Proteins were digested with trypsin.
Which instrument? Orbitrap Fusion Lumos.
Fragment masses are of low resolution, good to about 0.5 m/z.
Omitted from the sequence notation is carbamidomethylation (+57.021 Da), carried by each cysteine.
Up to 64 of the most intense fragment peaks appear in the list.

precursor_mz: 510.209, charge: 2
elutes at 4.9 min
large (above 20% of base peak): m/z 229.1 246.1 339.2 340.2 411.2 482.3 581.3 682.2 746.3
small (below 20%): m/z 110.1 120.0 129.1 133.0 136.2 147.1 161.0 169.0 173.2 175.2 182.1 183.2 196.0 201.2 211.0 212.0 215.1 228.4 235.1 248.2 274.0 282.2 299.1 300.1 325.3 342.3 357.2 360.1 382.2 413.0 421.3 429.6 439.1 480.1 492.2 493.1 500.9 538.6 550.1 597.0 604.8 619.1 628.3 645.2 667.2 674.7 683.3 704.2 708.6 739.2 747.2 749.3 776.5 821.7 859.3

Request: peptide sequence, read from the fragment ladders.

Precursor m/z = 510.209, charge = 2+, neutral mass = 1018.403 Da.

y-ion ladder, read starting at the C-terminus, from H2O plus a proton (19.018):
y1 175.2: +156.2 = R
y3 482.3: +307.1 = possibly C(+57.02) + F, or C(+57.02) + M(+15.99) (order not shown)
y4 645.2: +162.9 = Y
y5 746.3: +101.1 = T
y6 859.3: +113.0 = L/I
MH+ - last y ion: 160.1 = C(+57.02)

These steps get as far as CLTY<gap 307.1>R, leaving the gaps open. I and L are not distinguished.

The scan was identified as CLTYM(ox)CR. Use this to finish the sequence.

- M(ox)C(cam): calculated 307.066, observed 307.1
Whole peptide: calculated 1018.403 Da, measured 1018.403.

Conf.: 99%
Marked peaks: a2 at 246.1, y5 at 746.3, y3 at 482.3, y4 at 645.2, b2 at 274.0, a1 at 133.0, y4-17 at 628.3, y1 at 175.2, b3-18 at 357.2, y5+i at 747.2, immonium Y at 136.2, b5-18 at 667.2, y6 at 859.3